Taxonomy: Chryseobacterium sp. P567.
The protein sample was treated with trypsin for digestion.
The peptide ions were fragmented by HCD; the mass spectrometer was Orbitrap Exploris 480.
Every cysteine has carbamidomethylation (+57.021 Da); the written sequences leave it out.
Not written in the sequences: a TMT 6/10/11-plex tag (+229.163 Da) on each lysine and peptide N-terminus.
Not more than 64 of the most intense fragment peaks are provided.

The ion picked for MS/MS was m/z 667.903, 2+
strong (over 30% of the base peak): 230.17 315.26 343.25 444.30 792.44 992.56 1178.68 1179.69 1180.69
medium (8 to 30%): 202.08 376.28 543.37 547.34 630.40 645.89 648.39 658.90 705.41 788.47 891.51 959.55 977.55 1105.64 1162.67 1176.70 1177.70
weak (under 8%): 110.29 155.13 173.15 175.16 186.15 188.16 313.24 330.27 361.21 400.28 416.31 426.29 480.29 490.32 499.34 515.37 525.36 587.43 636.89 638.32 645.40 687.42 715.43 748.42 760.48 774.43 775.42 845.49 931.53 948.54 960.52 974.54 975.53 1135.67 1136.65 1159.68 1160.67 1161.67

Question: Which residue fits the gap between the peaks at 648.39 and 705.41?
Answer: The observed gap, 57.02, agrees with the residue mass of glycine (G), 57.02.

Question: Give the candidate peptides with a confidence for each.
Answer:
1. VTISGTGNK 0.99

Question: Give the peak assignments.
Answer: 230.17: tag ion; 376.28: y(1); 490.32: y(2); 515.37: a(3); 525.36: b(3)-H2O; 543.37: b(3); 547.34: y(3); 630.40: b(4); 648.39: y(4); 658.90: p-H2O^2; 687.42: b(5); 705.41: y(5); 760.48: a(6); 774.43: y(6)-H2O; 775.42: y(6)-NH3; 788.47: b(6); 792.44: y(6); 845.49: b(7)

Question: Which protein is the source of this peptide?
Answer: DUF3060 domain-containing protein (EU348_04775, A0A411DJI0, Chryseobacterium indologenes), residues 78 to 86.